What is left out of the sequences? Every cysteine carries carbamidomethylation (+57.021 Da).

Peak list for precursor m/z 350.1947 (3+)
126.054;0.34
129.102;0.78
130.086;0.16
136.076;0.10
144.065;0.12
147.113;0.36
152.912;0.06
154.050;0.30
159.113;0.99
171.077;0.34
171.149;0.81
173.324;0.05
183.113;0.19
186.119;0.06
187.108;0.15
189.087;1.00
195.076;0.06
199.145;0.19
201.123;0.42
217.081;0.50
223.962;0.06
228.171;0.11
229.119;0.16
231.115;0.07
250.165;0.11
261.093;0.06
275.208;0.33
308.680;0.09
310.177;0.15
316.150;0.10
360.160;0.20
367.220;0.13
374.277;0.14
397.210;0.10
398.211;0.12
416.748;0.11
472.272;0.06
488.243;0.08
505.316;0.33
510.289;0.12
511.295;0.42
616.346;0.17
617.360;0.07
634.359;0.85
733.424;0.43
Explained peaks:
147.113,y1
275.208,y2
374.277,y3
505.316,y4
634.359,y5
733.424,y6
367.220,y6++
416.748,y7++
217.081,b2
316.150,b3
129.102,y1-H2O
130.086,y1-NH3
616.346,y5-H2O
308.680,y5-H2O++
472.272,y8-H2O++
397.210,b4-H2O
189.087,a2
171.149,int. VV-CO
199.145,int. VV
201.123,int. EV-CO
228.171,int. VK
229.119,int. EV
231.115,int. MV
261.093,int. EM
360.160,int. VEM
Proposed peptide: SEVVEMVKK (high, 99%)
Monoisotopic mass: 1047.5634 Da
Cleavages seen: 7 of 8
Residues whose order the peaks leave open: S1-E2

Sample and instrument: Species in the dataset: Homo sapiens and Mus musculus. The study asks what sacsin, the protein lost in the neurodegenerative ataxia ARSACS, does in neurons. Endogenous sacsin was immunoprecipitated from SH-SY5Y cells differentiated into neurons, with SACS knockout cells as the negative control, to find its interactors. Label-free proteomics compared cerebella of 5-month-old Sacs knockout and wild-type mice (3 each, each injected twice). Experimental condition: strain: C57BL/6; material: cerebellum; genotype: Sacs knockout; extract: whole tissue lysate (8 M urea); method: Orbitrap Exploris 480. Proteolysis: trypsin. The peptide ions were fragmented by HCD.